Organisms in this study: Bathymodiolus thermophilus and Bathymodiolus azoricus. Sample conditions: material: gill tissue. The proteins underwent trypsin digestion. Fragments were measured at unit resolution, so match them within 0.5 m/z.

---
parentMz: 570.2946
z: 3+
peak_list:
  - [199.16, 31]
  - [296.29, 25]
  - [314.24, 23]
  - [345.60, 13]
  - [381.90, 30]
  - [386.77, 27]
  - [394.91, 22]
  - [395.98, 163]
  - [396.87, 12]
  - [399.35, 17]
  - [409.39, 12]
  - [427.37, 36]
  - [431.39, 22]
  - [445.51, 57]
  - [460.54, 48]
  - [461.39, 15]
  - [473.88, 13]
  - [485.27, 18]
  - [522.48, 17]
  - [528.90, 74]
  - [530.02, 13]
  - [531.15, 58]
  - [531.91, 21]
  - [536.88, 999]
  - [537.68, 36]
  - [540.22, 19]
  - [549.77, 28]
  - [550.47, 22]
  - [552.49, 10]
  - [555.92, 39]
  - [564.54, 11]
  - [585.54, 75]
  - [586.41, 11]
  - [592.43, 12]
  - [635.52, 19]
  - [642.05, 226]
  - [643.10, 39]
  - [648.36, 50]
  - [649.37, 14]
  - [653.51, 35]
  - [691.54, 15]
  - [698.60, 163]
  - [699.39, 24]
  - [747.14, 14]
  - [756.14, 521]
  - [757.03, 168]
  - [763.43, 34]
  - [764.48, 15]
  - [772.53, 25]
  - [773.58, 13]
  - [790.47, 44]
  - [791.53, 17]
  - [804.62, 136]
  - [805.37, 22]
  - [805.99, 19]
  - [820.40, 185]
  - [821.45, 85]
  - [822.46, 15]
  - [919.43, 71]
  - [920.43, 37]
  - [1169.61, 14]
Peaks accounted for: 648.36 -> y4+; 763.43 -> y5+; 820.40 -> y6+; 919.43 -> y7+; 528.90 -> y8++; 1169.61 -> y9+; 585.54 -> y9++; 642.05 -> y10++; 698.60 -> y11++; 756.14 -> y12++; 804.62 -> y13++; 536.88 -> y13+++; 199.16 -> b2+; 314.24 -> b3+; 427.37 -> b4+; 653.51 -> b6+; 790.47 -> b7+; 395.98 -> b7++; 445.51 -> b8++; 772.53 -> b7-H2O+; 386.77 -> b7-H2O++; 649.37 -> y4+ 13C; 764.48 -> y5+ 13C; 773.58 -> b7-H2O+ 13C; 791.53 -> b7+ 13C; 821.45 -> y6+ 13C; 920.43 -> y7+ 13C
Sequence: TPDIILHVGDYFYR (confident)
Elemental formula: C81H117N19O22; Cleavages seen: 10 of 13; Order not fixed by the main ion series: Y11-R14